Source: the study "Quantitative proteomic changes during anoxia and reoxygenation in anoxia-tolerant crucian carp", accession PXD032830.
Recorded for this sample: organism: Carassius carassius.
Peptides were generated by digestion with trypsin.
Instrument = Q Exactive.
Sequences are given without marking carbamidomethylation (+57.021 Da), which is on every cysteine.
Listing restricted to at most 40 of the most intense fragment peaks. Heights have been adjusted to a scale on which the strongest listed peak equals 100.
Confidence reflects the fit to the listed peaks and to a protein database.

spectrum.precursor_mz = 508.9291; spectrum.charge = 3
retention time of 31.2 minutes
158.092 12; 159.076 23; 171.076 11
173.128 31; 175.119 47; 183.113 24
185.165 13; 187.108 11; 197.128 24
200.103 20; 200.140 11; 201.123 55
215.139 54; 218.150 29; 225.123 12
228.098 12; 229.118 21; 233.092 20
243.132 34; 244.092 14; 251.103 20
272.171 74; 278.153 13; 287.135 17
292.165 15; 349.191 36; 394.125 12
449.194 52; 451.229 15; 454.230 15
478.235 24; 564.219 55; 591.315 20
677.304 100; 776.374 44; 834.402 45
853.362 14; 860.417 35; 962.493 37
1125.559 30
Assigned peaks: 218.150 [y2 +AK] | 349.191 [y3 +M] | 478.235 [y4 +E] | 591.315 [y5 +I] | 834.402 [y7 +NE] | 962.493 [y8 +K] | 1125.559 [y9 +Y] | 201.123 [b2 +IS] | 200.140 [y2-H2O] | 183.113 [b2-H2O] | 173.128 [a2] | 287.135 [SAQ internal]
First choice: ISAQYKNEIEMAK, probability 0.99
PTMs: none
Molecular formula: C66H109N17O22S
Matched intensity: 31%